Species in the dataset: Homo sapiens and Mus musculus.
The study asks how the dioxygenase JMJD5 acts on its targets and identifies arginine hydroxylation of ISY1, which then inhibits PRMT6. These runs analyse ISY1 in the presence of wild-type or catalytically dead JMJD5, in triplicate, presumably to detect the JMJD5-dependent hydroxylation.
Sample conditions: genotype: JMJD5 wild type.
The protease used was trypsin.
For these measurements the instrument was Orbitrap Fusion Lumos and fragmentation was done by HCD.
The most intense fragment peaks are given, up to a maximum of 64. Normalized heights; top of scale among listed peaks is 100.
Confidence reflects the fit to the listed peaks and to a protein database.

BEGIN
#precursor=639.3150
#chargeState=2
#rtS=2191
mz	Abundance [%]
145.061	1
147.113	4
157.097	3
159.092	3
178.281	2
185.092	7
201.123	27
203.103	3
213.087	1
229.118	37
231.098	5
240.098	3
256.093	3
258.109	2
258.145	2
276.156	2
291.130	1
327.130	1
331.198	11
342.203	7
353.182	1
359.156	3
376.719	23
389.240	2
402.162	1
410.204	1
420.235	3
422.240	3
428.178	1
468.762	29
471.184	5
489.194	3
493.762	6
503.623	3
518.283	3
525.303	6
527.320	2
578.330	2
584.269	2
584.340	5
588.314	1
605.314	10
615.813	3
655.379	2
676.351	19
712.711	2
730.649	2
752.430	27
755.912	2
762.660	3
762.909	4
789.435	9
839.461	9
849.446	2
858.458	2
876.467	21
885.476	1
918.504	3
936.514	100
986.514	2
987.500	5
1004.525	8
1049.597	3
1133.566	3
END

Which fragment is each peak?
145.061 is b1 | 147.113 is y1 | 256.093 is b2-H2O | 258.145 is y2-H2O | 276.156 is y2 | 389.240 is y3 | 402.162 is b3 | 471.184 is b4-H2O | 489.194 is b4 | 493.762 is y9-H2O^2 | 518.283 is y4 | 584.269 is b5-H2O | 605.314 is y5 | 676.351 is y6 | 789.435 is y7 | 858.458 is y8-H2O | 876.467 is y8 | 986.514 is y9-H2O | 987.500 is y9-NH3 | 1004.525 is y9 | 1133.566 is y10

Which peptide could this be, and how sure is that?
[+43.0058]-TEQSLASELEK
Est. probability: 0.90

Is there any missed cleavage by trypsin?
Zero.

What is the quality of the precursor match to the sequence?
The expected m/z is 639.3146, making the error +0.6 ppm.

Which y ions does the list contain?
y1, y2, y3, y4, y5, y6, y7, y8, y9 and y10.

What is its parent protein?
Leucine zipper protein 1 (LUZP1, Q86V48, Homo sapiens), residues 175 to 185.